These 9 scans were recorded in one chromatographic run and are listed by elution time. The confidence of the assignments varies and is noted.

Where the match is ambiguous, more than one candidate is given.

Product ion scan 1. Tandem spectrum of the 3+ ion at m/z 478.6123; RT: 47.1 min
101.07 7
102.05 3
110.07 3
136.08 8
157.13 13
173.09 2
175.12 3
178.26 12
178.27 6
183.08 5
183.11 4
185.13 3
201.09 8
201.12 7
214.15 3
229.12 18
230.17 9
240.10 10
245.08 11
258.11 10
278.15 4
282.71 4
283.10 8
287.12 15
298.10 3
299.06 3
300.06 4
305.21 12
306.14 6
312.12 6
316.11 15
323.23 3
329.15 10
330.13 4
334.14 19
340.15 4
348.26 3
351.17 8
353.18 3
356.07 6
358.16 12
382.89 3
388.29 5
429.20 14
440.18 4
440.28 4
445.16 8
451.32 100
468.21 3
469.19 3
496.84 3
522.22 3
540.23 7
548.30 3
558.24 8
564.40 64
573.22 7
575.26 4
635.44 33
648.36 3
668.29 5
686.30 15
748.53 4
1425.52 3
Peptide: LDEAEQLALK(tmtpro)
Est. probability: 50%
Also possible: LDEAEQIALK(tmtpro), 50%
Leucine and isoleucine cannot be told apart here.
Neutral mass: 1432.815 Da
Fragment ions, taking the likeliest candidate: imm. Q = 101.07, imm. E = 102.05, internal LA-CO = 157.13, internal EA-CO = 173.09, internal EA-H2O = 183.08, internal LA = 185.13, internal EA = 201.09, a2+ = 201.12, b2+ = 229.12, internal EQ-H2O = 240.10, internal DE = 245.08, internal EQ = 258.11, y2++ = 282.71, internal DEA-H2O = 298.10, intact tag = 305.21, internal EAE-H2O = 312.12, internal DEA = 316.11, internal AEQ = 329.15, internal EAE = 330.13, b3-H2O+ = 340.15, b3+ = 358.16, b4+ = 429.20, internal DEAE = 445.16, y1+ = 451.32, b5-H2O+ = 540.23, b5+ = 558.24, y2+ = 564.40, y3+ = 635.44, b6-H2O+ = 668.29, b6+ = 686.30, y4+ = 748.53

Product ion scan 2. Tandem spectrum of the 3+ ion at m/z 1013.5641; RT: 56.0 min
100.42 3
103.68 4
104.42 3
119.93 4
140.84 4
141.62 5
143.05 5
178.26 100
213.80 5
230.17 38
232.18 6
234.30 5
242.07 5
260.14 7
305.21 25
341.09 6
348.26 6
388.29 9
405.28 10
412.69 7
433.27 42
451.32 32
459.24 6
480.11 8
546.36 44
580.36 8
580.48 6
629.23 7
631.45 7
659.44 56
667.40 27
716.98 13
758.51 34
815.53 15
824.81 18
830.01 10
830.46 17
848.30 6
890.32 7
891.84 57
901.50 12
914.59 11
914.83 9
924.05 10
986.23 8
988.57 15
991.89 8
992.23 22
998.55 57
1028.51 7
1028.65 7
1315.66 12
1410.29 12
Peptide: (tmtpro)-QLIVGVNK(tmtpro)M(ox)DSTEPAYSEK(tmtpro) picked at isotope +1
Est. probability: 99%
PTMs: a TMTpro tag on the N-terminus, a TMTpro tag on K8, oxidation on M9 and a TMTpro tag on K19
Neutral mass: 3037.670 Da (M+1 peak)
Fragment ions: intact tag = 305.21, a1+ = 405.28, b1+ = 433.27, y1+ = 451.32, b2+ = 546.36, y2+ = 580.36, a3+ = 631.45, b3+ = 659.44, y3+ = 667.40, b4+ = 758.51, b5+ = 815.53, y4+ = 830.46, y5+ = 901.50, b6+ = 914.59, y6+ = 998.55, b7+ = 1028.65, y9+ = 1315.66

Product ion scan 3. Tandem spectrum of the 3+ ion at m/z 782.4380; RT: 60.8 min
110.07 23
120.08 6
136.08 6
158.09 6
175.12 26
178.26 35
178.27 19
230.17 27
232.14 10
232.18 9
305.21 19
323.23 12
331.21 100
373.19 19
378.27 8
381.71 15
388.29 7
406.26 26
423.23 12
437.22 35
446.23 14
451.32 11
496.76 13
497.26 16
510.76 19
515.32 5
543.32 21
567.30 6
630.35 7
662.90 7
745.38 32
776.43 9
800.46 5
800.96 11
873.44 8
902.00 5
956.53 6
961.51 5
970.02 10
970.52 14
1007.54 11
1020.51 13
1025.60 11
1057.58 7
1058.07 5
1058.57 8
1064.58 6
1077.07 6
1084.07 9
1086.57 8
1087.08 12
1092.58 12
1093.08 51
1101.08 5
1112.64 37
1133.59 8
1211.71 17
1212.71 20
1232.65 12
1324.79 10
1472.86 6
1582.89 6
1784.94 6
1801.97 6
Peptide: (tmtpro)-THSDQFLVSFK(tmtpro)DVGR picked at isotope +1
Est. probability: 99%
PTMs: a TMTpro tag on the N-terminus and a TMTpro tag on K11
Neutral mass: 2344.292 Da (M+1 peak)
Fragment ions: imm. H = 110.07, imm. F = 120.08, y1-NH3+ = 158.09, y1+ = 175.12, y2+ = 232.14, intact tag = 305.21, y3+ = 331.21, b4++ = 373.19, a1+ = 378.27, b1+ = 406.26, b5++ = 437.22, y4+ = 446.23, b6++ = 510.76, a2+ = 515.32, b2+ = 543.32, b7++ = 567.30, b3+ = 630.35, y9++ = 662.90, b4+ = 745.38, p-NH3+++ = 776.43, y11++ = 800.46, y11++ 13C = 800.96, b5+ = 873.44, y14-NH3++ = 961.51, y14++ = 970.02, y14++ 13C = 970.52, b12++ = 1007.54, b6+ = 1020.51, y6+ = 1025.60, b14-NH3++ = 1077.07, y7+ = 1112.64, b7+ = 1133.59, y8+ = 1211.71, y8+ 13C = 1212.71, b8+ = 1232.65, y9+ = 1324.79, y11-NH3+ = 1582.89, y13-NH3+ = 1784.94, y13+ = 1801.97

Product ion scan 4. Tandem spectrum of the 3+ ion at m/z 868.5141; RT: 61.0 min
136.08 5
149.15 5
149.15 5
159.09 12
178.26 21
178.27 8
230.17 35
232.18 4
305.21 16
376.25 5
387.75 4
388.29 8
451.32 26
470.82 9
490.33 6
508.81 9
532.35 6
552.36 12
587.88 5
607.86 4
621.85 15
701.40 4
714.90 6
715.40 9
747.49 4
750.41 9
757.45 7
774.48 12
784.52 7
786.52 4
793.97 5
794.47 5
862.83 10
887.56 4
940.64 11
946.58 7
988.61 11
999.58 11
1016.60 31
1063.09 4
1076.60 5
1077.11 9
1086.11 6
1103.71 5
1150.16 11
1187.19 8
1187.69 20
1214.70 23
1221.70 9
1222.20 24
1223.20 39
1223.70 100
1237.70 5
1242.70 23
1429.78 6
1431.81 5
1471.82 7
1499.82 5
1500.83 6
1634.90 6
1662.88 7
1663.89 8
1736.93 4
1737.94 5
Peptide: (tmtpro)-ARLEIEPEWAYGK(tmtpro)K(tmtpro) picked at isotope +1
Est. probability: 99%
PTMs: a TMTpro tag on the N-terminus, a TMTpro tag on K13 and a TMTpro tag on K14
Neutral mass: 2602.520 Da (M+1 peak)
Fragment ions: imm. Y = 136.08, imm. W = 159.09, intact tag = 305.21, b1+ = 376.25, b4++ = 387.75, y1+ = 451.32, y3++ = 470.82, b6++ = 508.81, b2+ = 532.35, y4++ = 552.36, y5++ = 587.88, b8++ = 621.85, b9++ = 714.90, b9++ 13C = 715.40, b10++ = 750.41, b4-NH3+ = 757.45, b4+ = 774.48, y8++ = 793.97, y8++ 13C = 794.47, b5+ = 887.56, y3+ = 940.64, a6+ = 988.61, b6-NH3+ = 999.58, b6+ = 1016.60, b13++ = 1076.60, b13++ 13C = 1077.11, y4+ = 1103.71, b8+ = 1242.70, a10+ = 1471.82, b10+ = 1499.82, b10+ 13C = 1500.83, a11+ = 1634.90, b11+ = 1662.88, b11+ 13C = 1663.89

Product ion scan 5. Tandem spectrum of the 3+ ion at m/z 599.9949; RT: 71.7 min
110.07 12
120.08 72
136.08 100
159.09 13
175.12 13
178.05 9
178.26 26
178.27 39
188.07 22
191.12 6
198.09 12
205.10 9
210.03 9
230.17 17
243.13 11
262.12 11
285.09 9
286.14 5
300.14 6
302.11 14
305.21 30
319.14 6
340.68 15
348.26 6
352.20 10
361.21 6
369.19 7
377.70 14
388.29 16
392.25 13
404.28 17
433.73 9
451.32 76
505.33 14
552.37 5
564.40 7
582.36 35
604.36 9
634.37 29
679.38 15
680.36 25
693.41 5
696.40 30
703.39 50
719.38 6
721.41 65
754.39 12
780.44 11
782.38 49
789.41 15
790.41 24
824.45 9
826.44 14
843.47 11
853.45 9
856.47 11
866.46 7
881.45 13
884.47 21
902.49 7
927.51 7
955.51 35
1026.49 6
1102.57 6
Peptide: (tmtpro)-SLESYAFNMK(tmtpro)
Est. probability: 99%
PTMs: a TMTpro tag on the N-terminus and a TMTpro tag on K10
Mass error: +0.0 ppm
Neutral mass: 1796.963 Da
Specificity: one end was not made by the enzyme
Fragment ions: imm. F = 120.08, imm. Y = 136.08, internal LE = 243.13, internal FN = 262.12, intact tag = 305.21, b1+ = 392.25, y1+ = 451.32, b2+ = 505.33, y2+ = 582.36, b3+ = 634.37, y3-NH3+ = 679.38, a4+ = 693.41, y3+ = 696.40, b4-H2O+ = 703.39, b4+ = 721.41, y4-NH3+ = 826.44, y4+ = 843.47, a5+ = 856.47, b5-H2O+ = 866.46, b5+ = 884.47, a6+ = 927.51, b6+ = 955.51, b7+ = 1102.57

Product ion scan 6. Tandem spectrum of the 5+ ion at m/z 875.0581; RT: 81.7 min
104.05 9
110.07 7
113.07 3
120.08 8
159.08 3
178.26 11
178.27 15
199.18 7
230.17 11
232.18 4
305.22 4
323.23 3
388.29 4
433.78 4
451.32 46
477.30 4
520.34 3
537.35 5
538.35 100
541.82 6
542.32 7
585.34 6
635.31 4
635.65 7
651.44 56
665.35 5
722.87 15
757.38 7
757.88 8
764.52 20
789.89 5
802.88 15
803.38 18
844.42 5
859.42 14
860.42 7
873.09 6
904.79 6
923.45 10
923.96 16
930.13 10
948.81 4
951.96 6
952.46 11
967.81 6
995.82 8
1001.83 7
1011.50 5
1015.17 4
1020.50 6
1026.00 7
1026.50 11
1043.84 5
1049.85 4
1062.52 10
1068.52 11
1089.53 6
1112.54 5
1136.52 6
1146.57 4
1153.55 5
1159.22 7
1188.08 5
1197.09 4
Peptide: (tmtpro)-K(tmtpro)ESESC(cam)DC(cam)LQGFQLTHSLGGGTGSGMGTLLISK(tmtpro) picked at isotope +3
Est. probability: 90%
PTMs: a TMTpro tag on the N-terminus, a TMTpro tag on K1, carbamidomethylation on C6, carbamidomethylation on C8 and a TMTpro tag on K33
Neutral mass: 4370.254 Da (M+3 peak)
Fragment ions: imm. M = 104.05, imm. H = 110.07, imm. F = 120.08, internal GT = 159.08, intact tag = 305.22, b2++ = 433.78, y1+ = 451.32, b3++ = 477.30, y2-H2O+ = 520.34, y2+ = 538.35, b4++ = 541.82, b4++ 13C = 542.32, b5++ = 585.34, y3+ = 651.44, b6++ = 665.35, b7++ = 722.87, y4+ = 764.52, b8++ = 802.88, b8++ 13C = 803.38, b9++ = 859.42, b10++ = 923.45, b10++ 13C = 923.96, b11++ = 951.96, b11++ 13C = 952.46, b13++ = 1089.53, b15-NH3++ = 1188.08

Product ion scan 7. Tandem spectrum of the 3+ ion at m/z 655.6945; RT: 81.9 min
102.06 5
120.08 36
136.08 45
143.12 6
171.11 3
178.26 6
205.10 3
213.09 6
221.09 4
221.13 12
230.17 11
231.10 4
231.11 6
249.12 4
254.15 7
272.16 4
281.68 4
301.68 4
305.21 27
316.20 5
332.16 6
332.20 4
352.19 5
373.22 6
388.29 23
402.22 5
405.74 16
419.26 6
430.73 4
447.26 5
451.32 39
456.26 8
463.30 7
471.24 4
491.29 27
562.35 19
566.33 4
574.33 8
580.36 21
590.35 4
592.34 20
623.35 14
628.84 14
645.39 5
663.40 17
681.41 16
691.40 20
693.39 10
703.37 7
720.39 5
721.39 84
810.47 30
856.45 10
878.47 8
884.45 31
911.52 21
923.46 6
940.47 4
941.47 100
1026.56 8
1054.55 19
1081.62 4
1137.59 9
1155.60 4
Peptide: no confident match
Neutral mass: 1964.062 Da

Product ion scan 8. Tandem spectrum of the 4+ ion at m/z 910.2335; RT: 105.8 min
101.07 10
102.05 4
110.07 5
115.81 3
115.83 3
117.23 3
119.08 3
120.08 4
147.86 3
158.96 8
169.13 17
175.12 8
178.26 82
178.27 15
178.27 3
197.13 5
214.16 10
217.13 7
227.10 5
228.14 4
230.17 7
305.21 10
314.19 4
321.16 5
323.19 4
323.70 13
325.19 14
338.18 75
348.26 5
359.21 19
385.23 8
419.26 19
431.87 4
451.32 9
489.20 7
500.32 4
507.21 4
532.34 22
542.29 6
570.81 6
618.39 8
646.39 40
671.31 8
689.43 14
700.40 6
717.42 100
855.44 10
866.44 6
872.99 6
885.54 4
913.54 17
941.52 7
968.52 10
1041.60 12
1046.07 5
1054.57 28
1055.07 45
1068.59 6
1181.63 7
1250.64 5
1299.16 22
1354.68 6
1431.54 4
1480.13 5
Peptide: (tmtpro)-NLNAPVQPFEDPEHMK(tmtpro)NVIALAFDYR picked at isotope +1
Est. probability: 98%
PTMs: a TMTpro tag on the N-terminus and a TMTpro tag on K16
Neutral mass: 3636.905 Da (M+1 peak)
Fragment ions: imm. Q = 101.07, imm. E = 102.05, imm. H = 110.07, imm. F = 120.08, internal PV-CO = 169.13, y1+ = 175.12, internal PV = 197.13, internal PE = 227.10, internal LN = 228.14, intact tag = 305.21, y2-NH3+ = 321.16, internal PVQ = 325.19, y2+ = 338.18, b1+ = 419.26, internal PFED = 489.20, b2+ = 532.34, a3+ = 618.39, b3+ = 646.39, y5+ = 671.31, a4+ = 689.43, b4-NH3+ = 700.40, b4+ = 717.42, y7+ = 855.44, y12++ = 872.99, b6+ = 913.54, y13++ = 941.52, y8+ = 968.52, b7+ = 1041.60, y15++ = 1054.57, y15++ 13C = 1055.07, y10+ = 1181.63

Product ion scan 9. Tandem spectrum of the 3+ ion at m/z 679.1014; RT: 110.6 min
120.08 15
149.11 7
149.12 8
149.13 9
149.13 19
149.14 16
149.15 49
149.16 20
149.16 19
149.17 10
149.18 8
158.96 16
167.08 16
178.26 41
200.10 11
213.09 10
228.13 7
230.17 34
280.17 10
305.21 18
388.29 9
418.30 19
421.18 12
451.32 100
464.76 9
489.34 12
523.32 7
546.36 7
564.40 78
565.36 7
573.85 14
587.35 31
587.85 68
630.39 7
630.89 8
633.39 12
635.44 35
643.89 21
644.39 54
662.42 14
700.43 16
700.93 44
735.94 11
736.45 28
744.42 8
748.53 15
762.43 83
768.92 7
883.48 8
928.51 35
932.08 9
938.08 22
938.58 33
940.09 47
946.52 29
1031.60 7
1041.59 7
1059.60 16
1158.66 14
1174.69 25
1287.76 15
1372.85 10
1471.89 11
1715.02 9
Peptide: (tmtpro)-LRVLEEELLALK(tmtpro) picked at isotope +1
Est. probability: 99%
PTMs: a TMTpro tag on the N-terminus and a TMTpro tag on K12
Neutral mass: 2034.282 Da (M+1 peak)
Fragment ions: intact tag = 305.21, b1+ = 418.30, y1+ = 451.32, y2+ = 564.40, b7++ = 587.35, b7++ 13C = 587.85, y3+ = 635.44, b8++ = 643.89, b8++ 13C = 644.39, b9++ = 700.43, b9++ 13C = 700.93, b10++ = 735.94, b10++ 13C = 736.45, y4+ = 748.53

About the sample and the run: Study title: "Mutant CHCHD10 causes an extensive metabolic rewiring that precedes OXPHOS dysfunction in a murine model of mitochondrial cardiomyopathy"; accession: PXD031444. In terms of species, the sample is from Mus musculus. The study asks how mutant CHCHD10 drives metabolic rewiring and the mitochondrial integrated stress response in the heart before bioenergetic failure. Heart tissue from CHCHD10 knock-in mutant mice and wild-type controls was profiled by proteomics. Conditions of this sample: material: heart. Proteolysis was carried out with trypsin. Acquisition details: instrument Orbitrap Fusion Lumos, fragmentation HCD.